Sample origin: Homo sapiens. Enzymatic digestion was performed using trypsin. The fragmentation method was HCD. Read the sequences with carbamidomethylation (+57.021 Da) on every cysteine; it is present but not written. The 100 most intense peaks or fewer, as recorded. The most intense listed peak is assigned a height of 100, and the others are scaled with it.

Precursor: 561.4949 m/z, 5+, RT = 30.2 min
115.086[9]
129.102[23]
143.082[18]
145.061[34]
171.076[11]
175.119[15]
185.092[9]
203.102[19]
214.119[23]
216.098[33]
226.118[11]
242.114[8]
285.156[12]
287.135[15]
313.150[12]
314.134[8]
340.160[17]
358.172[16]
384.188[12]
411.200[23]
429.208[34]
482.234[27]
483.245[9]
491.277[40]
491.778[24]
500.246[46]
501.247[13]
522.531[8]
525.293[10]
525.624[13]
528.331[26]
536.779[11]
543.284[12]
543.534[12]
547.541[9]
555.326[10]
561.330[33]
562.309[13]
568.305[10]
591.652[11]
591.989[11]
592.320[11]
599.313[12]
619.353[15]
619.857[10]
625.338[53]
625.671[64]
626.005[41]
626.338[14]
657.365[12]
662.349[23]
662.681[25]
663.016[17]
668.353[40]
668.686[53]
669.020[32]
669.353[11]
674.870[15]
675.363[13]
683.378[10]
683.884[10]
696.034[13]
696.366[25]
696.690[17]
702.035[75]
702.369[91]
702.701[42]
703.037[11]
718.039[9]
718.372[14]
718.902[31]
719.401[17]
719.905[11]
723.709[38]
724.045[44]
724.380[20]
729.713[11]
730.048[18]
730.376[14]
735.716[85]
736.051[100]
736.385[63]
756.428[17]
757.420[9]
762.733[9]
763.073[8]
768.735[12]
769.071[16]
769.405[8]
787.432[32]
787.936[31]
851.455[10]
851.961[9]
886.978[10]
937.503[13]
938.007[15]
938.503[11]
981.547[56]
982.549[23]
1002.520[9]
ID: SGAAAAAVTTETAQHAQGAKPQVQ(deam)PQKR (90%); else SGAAAAAVTTETAQHAQGAKPQVQPQ(deam)KR (5%)
Theoretical neutral mass: 2802.4373 Da
Mass error: +0.3 ppm
Intensity explained: 75%
Source protein: Ferrochelatase, mitochondrial (FECH, P22830)
Protein positions: 38-65
Order not shown by the fragments: S1-G2, G18-A19, P21-V23, Q24-K27
Explained peaks under the best match:
| m/z | ion |
|---|---|
| 115.086 | int AA-CO |
| 143.082 | int AA |
| 145.061 | b2+ |
| 175.119 | y1+ |
| 185.092 | int TT-H2O |
| 203.102 | int TT |
| 214.119 | int AAA |
| 216.098 | b3+ |
| 226.118 | int PQ |
| 285.156 | int AAAA |
| 287.135 | b4+ |
| 340.160 | b5-H2O+ |
| 358.172 | b5+ |
| 411.200 | b6-H2O+ |
| 429.208 | b6+ |
| 482.234 | b7-H2O+ |
| 491.277 | y8++ |
| 491.778 | y8++ M+1 |
| 500.246 | b7+ |
| 501.247 | b7+ M+1 |
| 525.293 | y14+++ |
| 525.624 | y14+++ M+1 |
| 555.326 | y9++ |
| 591.652 | y16+++ |
| 591.989 | y16+++ M+1 |
| 592.320 | y16+++ M+2 |
| 599.313 | b8+ |
| 619.353 | y11++ |
| 619.857 | y11++ M+1 |
| 625.338 | y17+++ |
| 625.671 | y17+++ M+1 |
| 626.005 | y17+++ M+2 |
| 626.338 | y17+++ M+3 |
| 657.365 | y5+ |
| 668.353 | y18+++ |
| 668.686 | y18+++ M+1 |
| 669.020 | y18+++ M+2 |
| 669.353 | y18+++ M+3 |
| 674.870 | y12-NH3++ |
| 683.378 | y12++ |
| 683.884 | y12++ M+1 |
| 702.035 | y19+++ |
| 702.369 | y19+++ M+1 |
| 702.701 | y19+++ M+2 |
| 703.037 | y19+++ M+3 |
| 718.902 | y13++ |
| 719.401 | y13++ M+1 |
| 719.905 | y13++ M+2 |
| 735.716 | y20+++ |
| 736.051 | y20+++ M+1 |
| 736.385 | y20+++ M+2 |
| 768.735 | y21+++ |
| 769.071 | y21+++ M+1 |
| 769.405 | y21+++ M+2 |
| 787.432 | y14++ |
| 787.936 | y14++ M+1 |
| 851.455 | y15++ |
| 851.961 | y15++ M+1 |
| 886.978 | y16++ |
| 937.503 | y17++ |
| 938.007 | y17++ M+1 |
| 938.503 | y17++ M+2 |
| 981.547 | y8+ |
| 982.549 | y8+ M+1 |